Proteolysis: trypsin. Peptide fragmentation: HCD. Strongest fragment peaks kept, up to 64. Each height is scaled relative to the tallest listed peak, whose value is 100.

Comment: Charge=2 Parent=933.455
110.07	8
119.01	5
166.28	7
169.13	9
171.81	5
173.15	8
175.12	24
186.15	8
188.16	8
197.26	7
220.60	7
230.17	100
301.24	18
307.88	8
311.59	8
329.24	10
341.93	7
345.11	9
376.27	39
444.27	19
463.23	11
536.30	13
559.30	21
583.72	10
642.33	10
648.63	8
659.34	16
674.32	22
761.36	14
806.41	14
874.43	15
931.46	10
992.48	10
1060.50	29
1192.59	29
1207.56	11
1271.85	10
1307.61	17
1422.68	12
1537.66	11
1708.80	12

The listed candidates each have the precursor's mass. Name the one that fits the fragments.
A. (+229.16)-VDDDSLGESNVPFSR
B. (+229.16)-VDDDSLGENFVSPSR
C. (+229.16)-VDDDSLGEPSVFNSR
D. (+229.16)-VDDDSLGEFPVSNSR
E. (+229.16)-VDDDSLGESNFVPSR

Candidate D: (+229.16)-VDDDSLGEFPVSNSR. A count of matched b and y ions gives 14 for A, 14 for B, 14 for C, 17 for D and 14 for E.

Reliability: secure
Peaks accounted for: 175.12 (y1), 230.17 (intact tag), 301.24 (a1), 329.24 (b1), 444.27 (b2), 463.23 (y4), 559.30 (b3), 642.33 (y6-NH3), 659.34 (y6), 674.32 (b4), 761.36 (b5), 806.41 (y7), 874.43 (b6), 931.46 (b7), 992.48 (y9), 1060.50 (b8), 1192.59 (y11), 1207.56 (b9), 1307.61 (y12), 1537.66 (y14)